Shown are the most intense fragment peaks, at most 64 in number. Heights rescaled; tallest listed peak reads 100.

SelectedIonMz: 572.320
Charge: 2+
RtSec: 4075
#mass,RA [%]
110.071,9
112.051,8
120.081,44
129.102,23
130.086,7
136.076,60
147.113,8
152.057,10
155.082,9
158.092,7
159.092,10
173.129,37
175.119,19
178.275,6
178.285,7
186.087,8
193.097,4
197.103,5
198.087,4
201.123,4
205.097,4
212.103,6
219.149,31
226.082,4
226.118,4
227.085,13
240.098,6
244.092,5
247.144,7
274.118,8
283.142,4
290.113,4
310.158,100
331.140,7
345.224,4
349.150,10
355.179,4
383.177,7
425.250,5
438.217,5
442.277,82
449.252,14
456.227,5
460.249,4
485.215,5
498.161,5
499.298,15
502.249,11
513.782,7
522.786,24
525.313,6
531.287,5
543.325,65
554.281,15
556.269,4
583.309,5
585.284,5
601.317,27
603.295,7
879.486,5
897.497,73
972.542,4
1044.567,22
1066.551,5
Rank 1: VFK(+226.08)TPGLR
Est. probability: 0.90
Monoisotopic mass: 1142.6270 Da
Bonds covered: 6 of 7
Taxon: Mus musculus
Neutral mass: 1142.625 Da
Residues whose order the peaks leave open: G6-L7
Fragment ions: imm. F 120.081 | internal-PG 155.082 | y(1)-NH3 158.092 | y(1) 175.119 | a(2) 219.149 | b(2) 247.144 | y(3) 345.224 | y(4)-NH3 425.250 | internal-K(+226.08)T-H2O 438.217 | y(4) 442.277 | y(6)++ 449.252 | internal-K(+226.08)T 456.227 | internal-FK(+226.08) 502.249 | y(7)-H2O++ 513.782 | y(7)++ 522.786 | y(5)-H2O 525.313 | y(5) 543.325 | b(3)-H2O 583.309 | internal-FK(+226.08)T-H2O 585.284 | b(3) 601.317 | internal-FK(+226.08)T 603.295 | y(6)-H2O 879.486 | y(6) 897.497 | y(7) 1044.567

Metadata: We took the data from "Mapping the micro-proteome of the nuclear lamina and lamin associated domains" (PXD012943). Organism of origin: Mus musculus. Nuclei isolated, lysed in urea, trypsin digested, biotinylated peptides enriched with anti-biotin antibody (BioSITe), C18 desalted; nanoLC-MS/MS on Orbitrap Fusion Lumos, 95 min gradient, HCD. Protease for the digest: trypsin. For these spectra the fragmentation method was HCD.